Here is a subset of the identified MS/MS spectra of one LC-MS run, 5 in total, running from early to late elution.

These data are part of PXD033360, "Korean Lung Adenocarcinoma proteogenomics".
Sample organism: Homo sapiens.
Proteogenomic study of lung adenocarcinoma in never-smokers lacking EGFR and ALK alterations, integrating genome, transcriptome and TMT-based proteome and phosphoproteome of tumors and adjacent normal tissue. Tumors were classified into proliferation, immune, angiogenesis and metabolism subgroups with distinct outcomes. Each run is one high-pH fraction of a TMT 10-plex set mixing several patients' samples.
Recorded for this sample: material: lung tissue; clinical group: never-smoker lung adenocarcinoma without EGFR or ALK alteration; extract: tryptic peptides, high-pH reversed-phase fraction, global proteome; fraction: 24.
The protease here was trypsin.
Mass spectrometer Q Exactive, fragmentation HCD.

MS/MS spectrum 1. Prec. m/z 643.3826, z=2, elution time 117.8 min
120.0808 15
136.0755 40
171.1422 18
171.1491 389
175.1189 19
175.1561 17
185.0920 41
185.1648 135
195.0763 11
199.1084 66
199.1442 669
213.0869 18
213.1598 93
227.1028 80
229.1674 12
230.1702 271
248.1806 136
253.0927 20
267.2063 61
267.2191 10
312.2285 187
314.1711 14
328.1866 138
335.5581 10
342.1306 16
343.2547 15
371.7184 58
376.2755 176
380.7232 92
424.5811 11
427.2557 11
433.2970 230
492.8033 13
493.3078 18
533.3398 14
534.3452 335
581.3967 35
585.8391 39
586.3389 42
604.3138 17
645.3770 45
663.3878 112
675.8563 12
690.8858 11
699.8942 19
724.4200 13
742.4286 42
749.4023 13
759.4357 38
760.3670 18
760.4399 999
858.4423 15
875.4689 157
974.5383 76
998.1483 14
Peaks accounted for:
  376.2755 y1
  433.2970 y2
  534.3452 y3
  663.3878 y4
  760.4399 y5
  380.7232 y5++
  875.4689 y6
  974.5383 y7
  199.1442 b2
  312.2285 b3
  645.3770 y4-H2O
  742.4286 y5-H2O
  371.7184 y5-H2O++
  858.4423 y6-NH3
  171.1491 a2
  185.0920 DP-CO internal
  185.1648 VI-CO internal
  199.1084 PE-CO internal
  213.0869 DP internal
  213.1598 VI internal
  227.1028 PE internal
  328.1866 IVD internal
  342.1306 DPE internal
  427.2557 VIVD internal
  230.1702 whole tag
Potential peptides: {"VVIVDPETGK[TMT6plex]": "99%"}

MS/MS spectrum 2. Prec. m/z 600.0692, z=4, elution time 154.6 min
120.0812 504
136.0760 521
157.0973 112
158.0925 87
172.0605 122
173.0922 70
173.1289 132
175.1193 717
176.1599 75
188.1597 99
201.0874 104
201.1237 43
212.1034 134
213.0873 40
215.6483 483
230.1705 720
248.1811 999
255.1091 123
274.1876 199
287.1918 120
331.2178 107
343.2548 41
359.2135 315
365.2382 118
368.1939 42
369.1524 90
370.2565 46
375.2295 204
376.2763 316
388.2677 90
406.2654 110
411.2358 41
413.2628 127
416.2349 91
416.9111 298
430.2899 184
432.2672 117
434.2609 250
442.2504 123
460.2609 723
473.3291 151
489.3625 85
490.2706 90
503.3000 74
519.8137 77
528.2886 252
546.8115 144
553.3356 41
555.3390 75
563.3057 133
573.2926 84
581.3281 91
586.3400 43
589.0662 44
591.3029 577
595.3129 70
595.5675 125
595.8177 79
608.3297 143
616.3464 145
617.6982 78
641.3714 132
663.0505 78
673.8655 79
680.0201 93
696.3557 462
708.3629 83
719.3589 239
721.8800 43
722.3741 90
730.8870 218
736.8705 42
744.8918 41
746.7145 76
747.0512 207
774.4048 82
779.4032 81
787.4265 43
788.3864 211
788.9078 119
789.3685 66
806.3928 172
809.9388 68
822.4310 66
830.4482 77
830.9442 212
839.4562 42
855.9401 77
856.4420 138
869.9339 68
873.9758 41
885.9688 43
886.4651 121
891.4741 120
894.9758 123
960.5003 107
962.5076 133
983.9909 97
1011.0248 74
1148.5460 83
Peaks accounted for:
  175.1193 y1
  274.1876 y2
  430.2899 y3
  215.6483 y3++
  411.2358 y6++
  490.2706 y8++
  546.8115 y9++
  416.9111 y10+++
  839.4562 y14++
  680.0201 y17+++
  359.2135 b1
  460.2609 b2
  591.3029 b3
  719.3589 b4
  806.3928 b5
  1148.5460 b8
  744.8918 b11++
  869.9339 b13++
  983.9909 b15++
  708.3629 b16+++
  158.0925 y1-NH3
  413.2628 y3-NH3
  528.2886 y4-NH3
  641.3714 y5-NH3
  891.4741 y7-NH3
  962.5076 y8-NH3
  616.3464 y10-NH3++
  673.8655 y11-NH3++
  730.8870 y12-NH3++
  787.4265 y13-NH3++
  830.4482 y14-H2O++
  830.9442 y14-NH3++
  894.9758 y15-NH3++
  960.5003 y16-NH3++
  1011.0248 y17-NH3++
  442.2504 b2-H2O
  573.2926 b3-H2O
  788.3864 b5-H2O
  789.3685 b5-NH3
  779.4032 b12-H2O++
  331.2178 a1
  432.2672 a2
  563.3057 a3
  595.3129 p-H2O++++
  595.5675 p-NH3++++
  173.1289 SL-CO internal
  201.1237 SL internal
  136.0760 imm. Y
  230.1705 whole tag
  595.8177 p-NH3++++ M+1
Potential peptides: {"[TMT6plex]-ETMQSLNDRLASYLDRVR at M+1": "99%"}

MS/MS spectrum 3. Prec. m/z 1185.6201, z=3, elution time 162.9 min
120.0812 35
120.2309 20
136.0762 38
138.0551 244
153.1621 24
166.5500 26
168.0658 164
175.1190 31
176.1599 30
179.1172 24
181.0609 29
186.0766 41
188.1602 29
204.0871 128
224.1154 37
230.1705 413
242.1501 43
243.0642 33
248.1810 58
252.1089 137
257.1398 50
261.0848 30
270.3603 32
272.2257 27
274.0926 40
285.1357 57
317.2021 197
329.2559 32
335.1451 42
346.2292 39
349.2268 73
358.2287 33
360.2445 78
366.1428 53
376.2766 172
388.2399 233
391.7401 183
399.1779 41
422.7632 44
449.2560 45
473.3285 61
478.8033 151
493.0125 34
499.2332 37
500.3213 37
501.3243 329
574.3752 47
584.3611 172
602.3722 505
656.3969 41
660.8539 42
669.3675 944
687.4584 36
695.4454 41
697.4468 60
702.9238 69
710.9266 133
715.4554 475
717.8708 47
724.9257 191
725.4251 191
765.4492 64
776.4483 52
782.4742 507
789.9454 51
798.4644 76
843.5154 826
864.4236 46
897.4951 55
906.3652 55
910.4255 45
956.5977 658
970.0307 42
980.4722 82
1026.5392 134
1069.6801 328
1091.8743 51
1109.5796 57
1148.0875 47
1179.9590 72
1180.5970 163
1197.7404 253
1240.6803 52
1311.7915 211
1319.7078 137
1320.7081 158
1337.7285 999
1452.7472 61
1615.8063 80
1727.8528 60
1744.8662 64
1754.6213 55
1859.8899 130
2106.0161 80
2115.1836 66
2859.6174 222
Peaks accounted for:
  376.2766 y1
  695.4454 y3
  782.4742 y4
  391.7401 y4++
  897.4951 y5
  449.2560 y5++
  1026.5392 y6
  1240.6803 y8
  1337.7285 y9
  669.3675 y9++
  1452.7472 y10
  1615.8063 y11
  1744.8662 y12
  1859.8899 y13
  2106.0161 y15
  317.2021 b1
  388.2399 b2
  501.3243 b3
  602.3722 b4
  715.4554 b5
  843.5154 b6
  956.5977 b7
  1069.6801 b8
  1197.7404 b9
  1311.7915 b10
  724.9257 b11++
  798.4644 b12++
  970.0307 b15++
  765.4492 y4-NH3
  1319.7078 y9-H2O
  1320.7081 y9-NH3
  660.8539 y9-NH3++
  717.8708 y10-H2O++
  1727.8528 y12-NH3
  864.4236 y12-NH3++
  584.3611 b4-H2O
  697.4468 b5-H2O
  789.9454 b12-NH3++
  360.2445 a2
  473.3285 a3
  574.3752 a4
  687.4584 a5
  224.1154 NH-CO internal
  242.1501 IQ internal
  252.1089 NH internal
  257.1398 HF-CO internal
  285.1357 HF internal
  399.1779 NHF internal
  499.2332 HFVD internal
  120.0812 imm. F
  136.0762 imm. Y
  230.1705 whole tag
  725.4251 b11++ M+1
Potential peptides: {"[TMT6plex]-SALTIQLIQNHFVDEYDPTIEDSYRK[TMT6plex] at M+1": "99%"}

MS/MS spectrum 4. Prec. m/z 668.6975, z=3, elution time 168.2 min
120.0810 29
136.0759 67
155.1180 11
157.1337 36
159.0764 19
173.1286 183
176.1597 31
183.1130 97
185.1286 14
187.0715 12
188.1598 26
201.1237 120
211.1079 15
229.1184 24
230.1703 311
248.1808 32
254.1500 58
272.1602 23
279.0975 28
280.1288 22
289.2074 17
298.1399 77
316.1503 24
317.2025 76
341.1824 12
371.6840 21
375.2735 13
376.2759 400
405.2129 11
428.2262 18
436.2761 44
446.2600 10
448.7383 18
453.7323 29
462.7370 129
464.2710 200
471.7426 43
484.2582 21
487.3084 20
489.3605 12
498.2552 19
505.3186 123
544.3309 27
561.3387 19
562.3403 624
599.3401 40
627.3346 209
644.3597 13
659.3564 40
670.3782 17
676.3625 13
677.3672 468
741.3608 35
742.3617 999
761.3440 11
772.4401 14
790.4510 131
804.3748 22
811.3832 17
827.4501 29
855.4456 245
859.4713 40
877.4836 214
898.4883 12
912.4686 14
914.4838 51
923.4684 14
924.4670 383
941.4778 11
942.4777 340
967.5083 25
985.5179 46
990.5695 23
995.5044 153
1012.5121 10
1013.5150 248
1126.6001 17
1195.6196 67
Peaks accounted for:
  376.2759 y1
  505.3186 y2
  562.3403 y3
  677.3672 y4
  790.4510 y5
  877.4836 y6
  990.5695 y7
  317.2025 b1
  464.2710 b2
  627.3346 b3
  742.3617 b4
  855.4456 b5
  942.4777 b6
  1013.5150 b7
  1126.6001 b8
  487.3084 y2-H2O
  544.3309 y3-H2O
  659.3564 y4-H2O
  772.4401 y5-H2O
  859.4713 y6-H2O
  446.2600 b2-H2O
  924.4670 b6-H2O
  995.5044 b7-H2O
  1195.6196 b9-H2O
  289.2074 a1
  436.2761 a2
  599.3401 a3
  827.4501 a5
  914.4838 a6
  985.5179 a7
  157.1337 AI-CO internal
  159.0764 SA internal
  173.1286 LS-CO internal
  183.1130 LS-H2O internal
  185.1286 AI internal
  187.0715 GE internal
  201.1237 LS internal
  229.1184 DL internal
  254.1500 LSA-H2O internal
  272.1602 LSA internal
  279.0975 YD internal
  298.1399 DLS-H2O internal
  316.1503 DLS internal
  120.0810 imm. F
  136.0759 imm. Y
  230.1703 whole tag
Potential peptides: {"[TMT6plex]-SFYDLSAISLDGEK[TMT6plex] at M+1": "99%"}

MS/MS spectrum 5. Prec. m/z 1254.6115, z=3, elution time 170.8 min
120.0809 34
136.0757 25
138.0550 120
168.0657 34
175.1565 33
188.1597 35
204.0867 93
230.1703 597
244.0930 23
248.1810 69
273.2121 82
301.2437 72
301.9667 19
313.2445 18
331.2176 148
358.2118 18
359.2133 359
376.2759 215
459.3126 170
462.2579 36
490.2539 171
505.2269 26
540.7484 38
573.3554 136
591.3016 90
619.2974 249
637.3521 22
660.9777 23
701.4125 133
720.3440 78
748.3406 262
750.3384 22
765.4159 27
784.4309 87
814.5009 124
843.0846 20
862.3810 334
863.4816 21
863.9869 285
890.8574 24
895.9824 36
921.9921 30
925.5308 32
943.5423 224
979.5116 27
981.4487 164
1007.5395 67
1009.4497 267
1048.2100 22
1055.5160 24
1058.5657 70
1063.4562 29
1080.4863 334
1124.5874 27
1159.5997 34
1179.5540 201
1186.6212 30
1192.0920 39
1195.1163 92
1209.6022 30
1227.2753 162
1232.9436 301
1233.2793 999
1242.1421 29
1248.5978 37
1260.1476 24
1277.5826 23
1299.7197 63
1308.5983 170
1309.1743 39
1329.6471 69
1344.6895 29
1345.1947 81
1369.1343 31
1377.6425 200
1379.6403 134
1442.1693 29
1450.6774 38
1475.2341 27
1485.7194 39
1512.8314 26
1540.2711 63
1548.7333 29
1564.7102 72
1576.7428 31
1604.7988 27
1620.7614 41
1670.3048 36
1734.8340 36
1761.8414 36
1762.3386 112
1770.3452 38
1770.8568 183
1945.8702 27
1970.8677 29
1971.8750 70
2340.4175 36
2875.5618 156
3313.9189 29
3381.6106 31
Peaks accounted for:
  376.2759 y1
  637.3521 y3
  765.4159 y4
  1007.5395 y6
  895.9824 y13++
  359.2133 b1
  490.2539 b2
  619.2974 b3
  748.3406 b4
  862.3810 b5
  1009.4497 b6
  1080.4863 b7
  1179.5540 b8
  1308.5983 b9
  1379.6403 b10
  1450.6774 b11
  1564.7102 b12
  1970.8677 b15
  1377.6425 b22++
  1442.1693 b23++
  459.3126 y2-CH4SO
  573.3554 y3-CH4SO
  701.4125 y4-CH4SO
  814.5009 y5-CH4SO
  943.5423 y6-CH4SO
  1058.5657 y7-CH4SO
  1186.6212 y8-CH4SO
  1299.7197 y9-CH4SO
  1512.8314 y11-CH4SO
  863.9869 y13-CH4SO++
  1063.4562 b7-NH3
  1369.1343 b22-NH3++
  331.2176 a1
  462.2579 a2
  591.3016 a3
  720.3440 a4
  981.4487 a6
  1232.9436 p-CH4SO+++
  1248.5978 p-NH3+++
  120.0809 imm. F
  136.0757 imm. Y
  230.1703 whole tag
  1233.2793 p-CH4SO+++ M+1
  1971.8750 b15 M+1
Potential peptides: {"[TMT6plex]-EMEENFAVEAANYQDTIGRLQDEIQNM[Oxidation]K[TMT6plex] at M+1": "99%"}